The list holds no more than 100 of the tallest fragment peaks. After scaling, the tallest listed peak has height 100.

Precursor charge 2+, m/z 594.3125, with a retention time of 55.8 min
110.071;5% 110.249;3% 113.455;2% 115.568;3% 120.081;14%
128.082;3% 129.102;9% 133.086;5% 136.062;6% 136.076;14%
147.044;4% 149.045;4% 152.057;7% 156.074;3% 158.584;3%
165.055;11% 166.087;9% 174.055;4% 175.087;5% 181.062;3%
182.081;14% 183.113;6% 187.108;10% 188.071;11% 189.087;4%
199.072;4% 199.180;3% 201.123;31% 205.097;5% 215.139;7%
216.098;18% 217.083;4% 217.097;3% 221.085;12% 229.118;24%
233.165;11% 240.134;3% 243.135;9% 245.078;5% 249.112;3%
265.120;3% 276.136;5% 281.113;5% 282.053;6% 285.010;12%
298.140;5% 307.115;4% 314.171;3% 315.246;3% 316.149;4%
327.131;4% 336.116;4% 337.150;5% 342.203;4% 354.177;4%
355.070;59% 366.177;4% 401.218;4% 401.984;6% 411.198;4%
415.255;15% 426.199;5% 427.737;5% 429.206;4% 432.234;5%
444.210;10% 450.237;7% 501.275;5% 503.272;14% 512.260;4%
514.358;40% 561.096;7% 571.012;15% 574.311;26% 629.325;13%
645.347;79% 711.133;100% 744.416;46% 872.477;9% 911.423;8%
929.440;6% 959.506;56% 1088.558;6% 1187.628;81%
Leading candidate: VESQVAAARAW
Confidence: 0.99
Next best: nothing close
Precursor error: +0.8 ppm
Matched intensity: 33%
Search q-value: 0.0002
Precursor neutral mass: 1186.610 Da
Stretches of unproven order: none
Peaks accounted for: 205.097 (y1), 276.136 (y2), 432.234 (y3), 503.272 (y4), 574.311 (y5), 645.347 (y6), 744.416 (y7), 872.477 (y8), 959.506 (y9), 1088.558 (y10), 229.118 (b2), 316.149 (b3), 444.210 (b4), 298.140 (b3-18), 426.199 (b4-18), 201.123 (a2)

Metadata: In terms of species, the sample is from Homo sapiens. Sample conditions: material: primary tumor tissue (large intestine); clinical group: colorectal adenocarcinoma; extract: HLA class I peptides (W6/32 immunoprecipitation). Digestion enzyme: none used. Analysis was carried out on Orbitrap Ascend.